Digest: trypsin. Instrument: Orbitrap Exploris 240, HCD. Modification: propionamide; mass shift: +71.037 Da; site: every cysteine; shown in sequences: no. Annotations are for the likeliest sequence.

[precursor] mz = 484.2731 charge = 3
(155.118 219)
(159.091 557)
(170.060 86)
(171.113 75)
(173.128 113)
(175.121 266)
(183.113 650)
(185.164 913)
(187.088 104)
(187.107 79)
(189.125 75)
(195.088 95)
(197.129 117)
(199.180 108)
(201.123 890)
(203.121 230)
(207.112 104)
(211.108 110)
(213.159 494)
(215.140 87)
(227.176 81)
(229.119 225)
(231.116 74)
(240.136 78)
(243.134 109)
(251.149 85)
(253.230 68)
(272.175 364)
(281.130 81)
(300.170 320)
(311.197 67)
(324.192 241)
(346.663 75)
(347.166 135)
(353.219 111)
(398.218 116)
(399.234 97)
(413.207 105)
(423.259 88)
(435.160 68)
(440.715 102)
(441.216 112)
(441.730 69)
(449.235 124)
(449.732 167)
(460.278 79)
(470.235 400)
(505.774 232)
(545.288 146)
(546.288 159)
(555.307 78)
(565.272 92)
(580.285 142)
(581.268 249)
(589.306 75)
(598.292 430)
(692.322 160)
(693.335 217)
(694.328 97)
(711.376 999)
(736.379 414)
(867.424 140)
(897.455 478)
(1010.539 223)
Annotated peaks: 159.091 = imm(W) | 185.164 = internal-VL-CO | 195.088 = internal-GH | 201.123 = a2 | 207.112 = y3(2+) | 211.108 = b2-H2O | 213.159 = internal-VL | 229.119 = b2 | 272.175 = internal-LW-CO | 300.170 = internal-LW | 324.192 = b3-H2O | 423.259 = b4-H2O | 440.715 = y7-NH3(2+) | 441.216 = y7-NH3(2+) M+1 | 449.235 = y7(2+) | 470.235 = y4 | 505.774 = y8(2+) | 555.307 = y9(2+) | 580.285 = y5-H2O | 581.268 = y5-NH3 | 598.292 = y5 | 711.376 = y6 | 897.455 = y7 | 1010.539 = y8
Possible peptides:
- EVLVLWLQGHEK (99%)
PTMs: none
Chemical formula: C68H107N17O18
Precursor error: -0.4 ppm
Share of listed intensity explained: 60%
Bond coverage: 8 of 11
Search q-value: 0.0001
Precursor neutral mass: 1449.797 Da